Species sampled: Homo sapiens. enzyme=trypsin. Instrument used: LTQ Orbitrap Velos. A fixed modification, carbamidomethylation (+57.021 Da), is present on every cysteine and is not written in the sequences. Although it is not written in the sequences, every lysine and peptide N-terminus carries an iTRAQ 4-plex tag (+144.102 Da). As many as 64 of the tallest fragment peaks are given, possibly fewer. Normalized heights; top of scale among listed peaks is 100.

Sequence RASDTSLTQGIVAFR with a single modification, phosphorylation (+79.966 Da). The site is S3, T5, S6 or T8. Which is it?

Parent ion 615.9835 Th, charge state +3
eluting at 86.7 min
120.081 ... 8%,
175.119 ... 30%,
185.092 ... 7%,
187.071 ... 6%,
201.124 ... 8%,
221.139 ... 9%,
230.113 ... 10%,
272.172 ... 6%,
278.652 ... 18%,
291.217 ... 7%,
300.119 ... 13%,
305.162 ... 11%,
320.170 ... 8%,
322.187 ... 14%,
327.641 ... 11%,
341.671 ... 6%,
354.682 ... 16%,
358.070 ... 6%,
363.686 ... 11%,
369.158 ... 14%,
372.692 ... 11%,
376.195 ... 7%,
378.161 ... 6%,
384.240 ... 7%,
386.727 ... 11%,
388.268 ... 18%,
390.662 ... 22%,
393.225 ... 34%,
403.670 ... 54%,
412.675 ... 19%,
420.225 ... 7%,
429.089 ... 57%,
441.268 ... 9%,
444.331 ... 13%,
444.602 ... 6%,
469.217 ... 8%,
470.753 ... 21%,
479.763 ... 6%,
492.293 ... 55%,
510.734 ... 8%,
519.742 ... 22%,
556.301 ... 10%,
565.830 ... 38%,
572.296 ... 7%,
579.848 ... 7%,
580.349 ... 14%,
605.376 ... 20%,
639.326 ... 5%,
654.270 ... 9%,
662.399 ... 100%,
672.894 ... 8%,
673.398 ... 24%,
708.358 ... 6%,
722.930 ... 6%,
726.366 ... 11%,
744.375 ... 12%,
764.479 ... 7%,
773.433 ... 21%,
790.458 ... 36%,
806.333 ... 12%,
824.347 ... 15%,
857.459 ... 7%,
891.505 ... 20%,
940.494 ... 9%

S3 accounts for b4++ at 327.641 and b4 at 654.270, which T5 cannot do. Localization to S3 is in line with b4++ at 327.641, b5++ at 378.161 and b4 at 654.270; localization to S6 is not. The ion evidence from b4++ at 327.641, b4 at 654.270 and y8 at 891.505 matches a modified S3 and not a modification on T8. The location is S3: RAS(ph)DTSLTQGIVAFR.

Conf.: very strong
Fragment assignments: 120.08 F immonium; 175.12 y1; 201.12 SL internal; 221.14 b3-H3PO4++; 230.11 TQ internal; 278.65 b4-H3PO4++; 305.16 y2-NH3; 322.19 y2; 327.64 b4++; 369.16 b5-H2O++; 372.69 b6-H3PO4++; 376.20 y3-NH3; 378.16 b5++; 393.23 y3; 412.68 b6-H2O++; 441.27 b3-H3PO4; 469.22 b7-H2O++; 479.76 b8-H3PO4++; 492.29 y4; 519.74 b8-H2O++; 556.30 b4-H3PO4; 572.30 b10-H3PO4++; 605.38 y5; 654.27 b4; 662.40 y6; 744.38 b6-H3PO4; 773.43 y7-NH3; 790.46 y7; 824.35 b6-H2O; 857.46 b7-H3PO4; 891.51 y8